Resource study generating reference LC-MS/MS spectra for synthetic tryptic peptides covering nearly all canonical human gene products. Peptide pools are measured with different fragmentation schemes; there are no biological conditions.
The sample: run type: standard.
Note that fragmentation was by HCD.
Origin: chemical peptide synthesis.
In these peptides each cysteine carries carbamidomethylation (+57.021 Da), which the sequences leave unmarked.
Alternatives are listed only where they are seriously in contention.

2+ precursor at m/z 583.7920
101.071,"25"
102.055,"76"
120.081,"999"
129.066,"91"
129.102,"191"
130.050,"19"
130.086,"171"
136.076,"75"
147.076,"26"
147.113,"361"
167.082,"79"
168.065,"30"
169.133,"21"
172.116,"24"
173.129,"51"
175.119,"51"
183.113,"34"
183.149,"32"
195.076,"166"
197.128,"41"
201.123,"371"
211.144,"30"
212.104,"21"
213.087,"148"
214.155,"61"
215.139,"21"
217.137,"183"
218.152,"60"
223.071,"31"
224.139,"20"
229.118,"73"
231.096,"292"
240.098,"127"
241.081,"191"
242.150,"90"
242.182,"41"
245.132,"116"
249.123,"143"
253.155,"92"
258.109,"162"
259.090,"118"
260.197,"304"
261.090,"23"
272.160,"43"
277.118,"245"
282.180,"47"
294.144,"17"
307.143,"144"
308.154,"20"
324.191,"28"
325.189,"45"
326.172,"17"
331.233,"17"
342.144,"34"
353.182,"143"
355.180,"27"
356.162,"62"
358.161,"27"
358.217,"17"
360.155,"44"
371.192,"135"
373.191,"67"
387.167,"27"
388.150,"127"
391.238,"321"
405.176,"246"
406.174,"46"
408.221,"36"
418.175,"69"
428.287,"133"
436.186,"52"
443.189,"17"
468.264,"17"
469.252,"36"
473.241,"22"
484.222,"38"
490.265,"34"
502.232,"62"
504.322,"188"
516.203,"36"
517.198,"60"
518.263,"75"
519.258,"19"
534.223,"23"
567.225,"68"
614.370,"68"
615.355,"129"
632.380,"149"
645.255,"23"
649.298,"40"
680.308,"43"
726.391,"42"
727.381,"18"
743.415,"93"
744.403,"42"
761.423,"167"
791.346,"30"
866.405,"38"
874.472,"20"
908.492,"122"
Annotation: 147.113 = y1+, 260.197 = y2+, 391.238 = y3+, 504.322 = y4+, 632.380 = y5+, 761.423 = y6+, 908.492 = y7+, 259.090 = b2+, 129.102 = y1-H2O+, 130.086 = y1-NH3+, 615.355 = y5-NH3+, 743.415 = y6-H2O+, 744.403 = y6-NH3+, 241.081 = b2-H2O+, 388.150 = b3-H2O+, 517.198 = b4-H2O+, 645.255 = b5-H2O+, 102.055 = a1+, 231.096 = a2+, 214.155 = int(QI-CO), 217.137 = int(IM-CO), 240.098 = int(EQ-H2O), 242.150 = int(QI), 245.132 = int(IM), 249.123 = int(EF-CO), 258.109 = int(EQ), 277.118 = int(EF), 353.182 = int(EQI-H2O), 358.217 = int(IML), 371.192 = int(EQI), 373.191 = int(QIM), 387.167 = int(FEQ-H2O), 405.176 = int(FEQ), 502.232 = int(EQIM), 518.263 = int(FEQI), 534.223 = int(EFEQ), 101.071 = imm. Q, 120.081 = imm. F
Putative peptide: EEFEQIMLK
Confidence: 99%
Not ruled out: none
Calculated monoisotopic mass: 1165.5689 Da | Precursor mass error: +0.5 ppm | Share of listed intensity explained: 66% | Cleavages seen: 7 of 8